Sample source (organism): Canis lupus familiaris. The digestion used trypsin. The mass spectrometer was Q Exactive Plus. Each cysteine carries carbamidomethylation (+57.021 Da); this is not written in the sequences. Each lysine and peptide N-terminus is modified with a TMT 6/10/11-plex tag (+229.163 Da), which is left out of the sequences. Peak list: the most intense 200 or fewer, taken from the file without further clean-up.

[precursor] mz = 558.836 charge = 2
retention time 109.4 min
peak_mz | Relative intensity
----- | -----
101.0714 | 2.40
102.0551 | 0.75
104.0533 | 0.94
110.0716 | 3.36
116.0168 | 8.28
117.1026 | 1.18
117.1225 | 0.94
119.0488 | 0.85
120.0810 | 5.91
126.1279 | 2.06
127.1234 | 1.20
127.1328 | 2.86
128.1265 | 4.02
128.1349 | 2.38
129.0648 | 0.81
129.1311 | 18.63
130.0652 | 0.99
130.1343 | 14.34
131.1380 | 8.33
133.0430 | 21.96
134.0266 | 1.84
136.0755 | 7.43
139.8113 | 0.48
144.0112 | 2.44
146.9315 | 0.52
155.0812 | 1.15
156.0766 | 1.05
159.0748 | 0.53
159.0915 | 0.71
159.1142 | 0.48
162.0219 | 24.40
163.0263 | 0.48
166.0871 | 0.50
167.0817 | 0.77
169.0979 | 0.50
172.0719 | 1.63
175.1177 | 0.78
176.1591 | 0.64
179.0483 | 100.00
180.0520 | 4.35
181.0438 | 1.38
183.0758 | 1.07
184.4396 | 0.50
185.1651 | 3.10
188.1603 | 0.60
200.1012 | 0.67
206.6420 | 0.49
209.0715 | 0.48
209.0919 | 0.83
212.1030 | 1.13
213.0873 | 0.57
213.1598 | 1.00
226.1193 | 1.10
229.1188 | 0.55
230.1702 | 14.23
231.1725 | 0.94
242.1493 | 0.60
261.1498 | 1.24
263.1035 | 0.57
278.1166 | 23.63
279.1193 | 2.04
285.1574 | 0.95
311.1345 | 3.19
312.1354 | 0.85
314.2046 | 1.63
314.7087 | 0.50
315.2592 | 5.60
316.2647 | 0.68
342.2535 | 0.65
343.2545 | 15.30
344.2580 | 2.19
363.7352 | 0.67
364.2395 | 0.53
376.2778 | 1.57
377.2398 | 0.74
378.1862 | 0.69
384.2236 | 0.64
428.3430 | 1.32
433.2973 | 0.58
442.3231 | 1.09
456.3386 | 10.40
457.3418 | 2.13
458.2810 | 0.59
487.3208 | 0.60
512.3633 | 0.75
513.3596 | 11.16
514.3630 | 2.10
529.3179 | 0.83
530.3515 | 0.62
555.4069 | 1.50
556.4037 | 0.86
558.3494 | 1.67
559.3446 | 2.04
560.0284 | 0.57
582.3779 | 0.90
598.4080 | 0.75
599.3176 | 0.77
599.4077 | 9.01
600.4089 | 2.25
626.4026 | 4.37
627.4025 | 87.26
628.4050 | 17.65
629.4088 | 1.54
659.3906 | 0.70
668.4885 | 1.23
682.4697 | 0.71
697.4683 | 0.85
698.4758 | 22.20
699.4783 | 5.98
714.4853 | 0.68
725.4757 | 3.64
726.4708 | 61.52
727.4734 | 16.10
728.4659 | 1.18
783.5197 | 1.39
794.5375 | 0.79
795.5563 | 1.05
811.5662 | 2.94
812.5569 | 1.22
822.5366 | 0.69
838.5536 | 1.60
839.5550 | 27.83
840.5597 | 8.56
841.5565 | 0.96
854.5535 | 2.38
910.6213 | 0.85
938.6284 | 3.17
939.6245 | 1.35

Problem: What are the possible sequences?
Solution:
1. LLGNVLVC 99%

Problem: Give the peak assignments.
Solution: {"126.1279": "tag reporter", "127.1234": "tag reporter", "127.1328": "tag reporter", "128.1265": "tag reporter", "128.1349": "tag reporter", "129.1311": "tag reporter", "130.1343": "tag reporter", "131.1380": "tag reporter", "133.0430": "imm(C(cam))", "172.0719": "int GN", "179.0483": "y1", "180.0520": "y1 13C", "185.1651": "int VL-CO", "213.1598": "int VL", "230.1702": "cleaved tag", "231.1725": "cleaved tag 13C", "278.1166": "y2", "279.1193": "y2 13C", "285.1574": "int LGN", "315.2592": "a1", "316.2647": "a1 13C", "343.2545": "b1", "344.2580": "b1 13C", "384.2236": "int LGNV", "428.3430": "a2", "456.3386": "b2", "457.3418": "b2 13C", "513.3596": "b3", "514.3630": "b3 13C", "599.4077": "a4", "600.4089": "a4 13C", "627.4025": "b4", "628.4050": "b4 13C", "629.4088": "b4 13C2", "698.4758": "a5", "699.4783": "a5 13C", "726.4708": "b5", "727.4734": "b5 13C", "839.5550": "b6", "840.5597": "b6 13C", "841.5565": "b6 13C2", "938.6284": "b7", "939.6245": "b7 13C"}